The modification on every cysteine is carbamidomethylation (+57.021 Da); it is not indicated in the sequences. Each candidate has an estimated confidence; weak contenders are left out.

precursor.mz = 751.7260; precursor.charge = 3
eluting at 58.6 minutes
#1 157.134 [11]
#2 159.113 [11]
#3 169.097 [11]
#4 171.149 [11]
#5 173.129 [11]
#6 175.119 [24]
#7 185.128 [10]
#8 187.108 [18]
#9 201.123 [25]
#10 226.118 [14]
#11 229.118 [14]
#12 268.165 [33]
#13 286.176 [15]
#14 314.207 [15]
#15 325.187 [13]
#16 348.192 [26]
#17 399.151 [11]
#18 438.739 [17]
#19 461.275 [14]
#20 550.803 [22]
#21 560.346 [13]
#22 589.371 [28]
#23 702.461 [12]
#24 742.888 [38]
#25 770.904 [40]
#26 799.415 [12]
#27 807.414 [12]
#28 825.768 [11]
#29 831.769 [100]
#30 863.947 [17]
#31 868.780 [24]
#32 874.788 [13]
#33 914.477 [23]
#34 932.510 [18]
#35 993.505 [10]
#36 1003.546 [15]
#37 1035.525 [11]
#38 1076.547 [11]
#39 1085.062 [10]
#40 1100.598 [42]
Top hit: ALYIVVCGGGYPADDLPVFVK 0.90
Mods: only the fixed ones
Chemical formula: C106H161N23O29S
Calculated mass: 2252.1551 Da
Error: +0.5 ppm
Backbone bonds with an ion: 9 of 20
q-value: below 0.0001
Measured neutral mass: 2252.156 Da
Fragment assignments: 1100.598 y(10)+, 589.371 y(5)+, 348.192 b(3)+, 550.803 y(10)++, 932.510 y(8)+, 1003.546 y(9)+, 461.275 b(4)+, 560.346 b(5)+, 702.461 y(6)+, 399.151 internal PADD, 157.134 a(2)+, 185.128 b(2)+

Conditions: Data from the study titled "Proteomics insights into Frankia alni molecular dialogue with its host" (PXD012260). Origin (species): Frankia alni ACN14a. Digest: trypsin. Instrument used: Q Exactive.